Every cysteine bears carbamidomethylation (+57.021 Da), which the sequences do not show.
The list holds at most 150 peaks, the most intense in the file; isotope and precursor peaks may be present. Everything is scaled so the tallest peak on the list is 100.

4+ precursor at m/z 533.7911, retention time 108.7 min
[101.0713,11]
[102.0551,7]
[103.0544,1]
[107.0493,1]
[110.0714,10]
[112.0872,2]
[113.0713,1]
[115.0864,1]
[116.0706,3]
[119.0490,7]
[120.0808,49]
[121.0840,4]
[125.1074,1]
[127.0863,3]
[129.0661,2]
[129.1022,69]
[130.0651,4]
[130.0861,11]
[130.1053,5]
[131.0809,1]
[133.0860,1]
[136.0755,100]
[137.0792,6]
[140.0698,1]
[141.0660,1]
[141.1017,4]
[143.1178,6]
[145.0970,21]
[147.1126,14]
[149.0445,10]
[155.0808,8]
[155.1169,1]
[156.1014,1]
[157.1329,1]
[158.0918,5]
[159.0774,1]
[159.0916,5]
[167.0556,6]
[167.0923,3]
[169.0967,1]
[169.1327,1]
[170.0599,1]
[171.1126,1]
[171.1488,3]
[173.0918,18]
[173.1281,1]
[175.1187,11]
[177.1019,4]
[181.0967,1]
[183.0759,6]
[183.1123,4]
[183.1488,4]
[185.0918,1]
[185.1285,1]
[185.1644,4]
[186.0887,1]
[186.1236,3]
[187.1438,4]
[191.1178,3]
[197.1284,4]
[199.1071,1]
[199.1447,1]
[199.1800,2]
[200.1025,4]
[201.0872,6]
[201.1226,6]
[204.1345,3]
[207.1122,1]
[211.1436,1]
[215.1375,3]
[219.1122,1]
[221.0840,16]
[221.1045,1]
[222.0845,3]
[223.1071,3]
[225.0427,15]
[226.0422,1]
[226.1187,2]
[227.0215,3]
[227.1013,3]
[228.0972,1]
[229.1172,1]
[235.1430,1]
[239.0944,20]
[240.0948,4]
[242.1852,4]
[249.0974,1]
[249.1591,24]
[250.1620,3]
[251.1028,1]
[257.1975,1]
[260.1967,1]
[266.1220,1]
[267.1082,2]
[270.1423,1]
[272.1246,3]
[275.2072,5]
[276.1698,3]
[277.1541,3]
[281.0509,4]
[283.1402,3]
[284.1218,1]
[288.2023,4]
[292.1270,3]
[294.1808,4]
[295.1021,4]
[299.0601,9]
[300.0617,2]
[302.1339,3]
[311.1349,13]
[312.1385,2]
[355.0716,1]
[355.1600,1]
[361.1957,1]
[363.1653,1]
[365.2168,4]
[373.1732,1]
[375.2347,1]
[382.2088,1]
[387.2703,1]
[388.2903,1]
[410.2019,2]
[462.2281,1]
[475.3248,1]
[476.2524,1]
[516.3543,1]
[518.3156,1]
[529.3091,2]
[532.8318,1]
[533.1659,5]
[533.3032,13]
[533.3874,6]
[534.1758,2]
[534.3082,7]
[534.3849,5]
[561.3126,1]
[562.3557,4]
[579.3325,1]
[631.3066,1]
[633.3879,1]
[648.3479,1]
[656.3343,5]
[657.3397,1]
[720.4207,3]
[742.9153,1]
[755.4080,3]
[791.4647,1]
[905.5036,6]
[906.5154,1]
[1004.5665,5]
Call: YLTAEAFGFKVNASASSLKK
P(correct): 90%
Alternatives: none close
Modified residues: none
Molecular formula: C98H154N24O29
Intensity explained: 43%
Protein match: Fascin (FSCN1, Q16658)
Neutral mass: 2131.135 Da
Ion assignments: y1 (147.11) | y2 (275.21) | y3 (388.29) | y4 (475.32) | y5 (562.36) | y6 (633.39) | y7 (720.42) | y8 (791.46) | y9 (905.50) | y10 (1004.57) | b2 (277.15) | y1-H2O (129.10) | y1-NH3 (130.09) | y2-H2O (257.20) | b6-H2O (631.31) | a2 (249.16) | int. AEA (272.12) | int. TAE-H2O (284.12) | int. TAE (302.13) | int. TAEA (373.17) | imm(E) (102.06) | imm(F) (120.08) | imm(Y) (136.08) | imm(F) M+1 (121.08) | y1-H2O M+1 (130.11) | imm(Y) M+1 (137.08) | a2 M+1 (250.16)

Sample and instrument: The sample derives from Homo sapiens. The sample: strain: HUVEC (primary human umbilical vein endothelial cells); material: endothelial cells; extract: cytoplasmic protein fraction; treatment: untreated control; method: Q Exactive, data-dependent acquisition, label-free. The protease here was trypsin. Fragmentation technique: HCD.